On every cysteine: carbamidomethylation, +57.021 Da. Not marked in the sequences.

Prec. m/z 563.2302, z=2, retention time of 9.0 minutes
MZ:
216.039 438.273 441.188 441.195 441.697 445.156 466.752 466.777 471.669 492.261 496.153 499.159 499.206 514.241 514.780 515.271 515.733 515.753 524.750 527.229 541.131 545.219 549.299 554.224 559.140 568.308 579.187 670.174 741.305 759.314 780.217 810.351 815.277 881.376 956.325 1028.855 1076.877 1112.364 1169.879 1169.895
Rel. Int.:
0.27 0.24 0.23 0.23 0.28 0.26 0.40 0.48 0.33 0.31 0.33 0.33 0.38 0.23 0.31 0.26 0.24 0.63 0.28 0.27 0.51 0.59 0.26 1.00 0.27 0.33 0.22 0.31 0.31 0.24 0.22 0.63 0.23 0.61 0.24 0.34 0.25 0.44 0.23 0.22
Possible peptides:
1. EDAY(+79.97)EYKK [very strong, 99%]
Modifications: phosphorylation on Y4
Elemental formula: C47H69N10O20P
Monoisotopic mass: 1124.4427 Da
Intensity explained: 31%
Cleavages seen: 4 of 7
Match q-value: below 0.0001
From protein: U3 small nucleolar ribonucleoprotein protein MPP10 (MPHOSPH10, O00566)
Protein's organism: Homo sapiens
Measured neutral mass: 1124.446 Da
Explained peaks:
mz,ion
438.273,y3
441.195,y6++
514.241,precursor-H3PO4++
541.131,b4-H2O
549.299,y4-H2O
554.224,precursor-H2O++
559.140,b4
670.174,b5-H2O
810.351,y5
881.376,y6

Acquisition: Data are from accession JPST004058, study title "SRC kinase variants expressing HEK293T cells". Sample origin: Homo sapiens. Sample details: strain: HEK293T; material: cell lysate; extract: TiO2 phosphopeptide enrichment. Digest: trypsin.